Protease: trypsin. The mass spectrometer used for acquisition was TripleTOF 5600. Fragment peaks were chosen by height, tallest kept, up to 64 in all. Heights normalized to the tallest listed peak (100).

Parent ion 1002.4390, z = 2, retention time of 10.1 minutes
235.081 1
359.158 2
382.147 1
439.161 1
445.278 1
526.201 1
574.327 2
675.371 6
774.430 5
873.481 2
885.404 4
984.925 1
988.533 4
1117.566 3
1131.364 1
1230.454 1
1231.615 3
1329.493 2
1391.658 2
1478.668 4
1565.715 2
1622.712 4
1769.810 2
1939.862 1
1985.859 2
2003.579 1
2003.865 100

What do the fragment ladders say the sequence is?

For the precursor at m/z 1002.4390 in charge state 2+, the neutral mass is 2002.863 Da.

Starting from water plus a proton (19.018), the y series reads from the C-terminus:
y? 445.278: +426.260 = residues not identified by this step
y? 574.327: +129.049 = E
y? 675.371: +101.044 = T
y? 774.430: +99.059 = V
y? 988.533: +214.103 = a mass that would fit D + V
y? 1117.566: +129.033 = E
y? 1231.615: +114.049 = N
y? 1391.658: +160.043 = C(+57.02)
y? 1565.715: +174.057 = a mass that would fit S + S
y? 1769.810: +204.095 = a mass that would fit F + G
From the end of the y ladder to the whole peptide (MH+): 234.06 = a mass that would fit M(+15.99) + S

b ladder (N-terminus first), start = proton (1.007):
b? 382.147: +381.140 = residues not identified by this step
b? 439.161: +57.014 = G
b? 526.201: +87.040 = S
b? 1131.364: +605.163 = residues not identified by this step
b? 1329.493: +198.129 = a mass that would fit V + V

Joining the ladders at b 382.147 and y 1769.810: 147.08 = F
Joining the ladders at b 526.201 and y 1391.658: 87.02 = S
Joining the ladders at b 1131.364 and y 988.533: 115.02 = D
Joining the ladders at b 1131.364 and y 774.430: 99.08 = V

Sequence with mass gaps: (234.06 Da)FGSSC[+57.0215]NEDVVTE(426.260 Da).

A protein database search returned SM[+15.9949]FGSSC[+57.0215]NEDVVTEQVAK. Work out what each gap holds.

234.06 Da is SM[+15.9949], whose residues add up to 234.067.
426.260 Da is QVAK, whose residues add up to 426.259.
Total: 2002.861 Da calculated, 2002.863 Da from the precursor.

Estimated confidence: 0.99
Identified fragments: 445.28: y4; 574.33: y5; 675.37: y6; 774.43: y7; 988.53: y9; 1117.57: y10; 1231.62: y11; 1391.66: y12; 1478.67: y13; 1565.72: y14; 1622.71: y15; 1769.81: y16; 885.40: y16 2+; 382.15: b3; 439.16: b4; 526.20: b5; 1131.36: b10; 1230.45: b11; 1329.49: b12; 2003.87: precursor; 359.16: int TEQ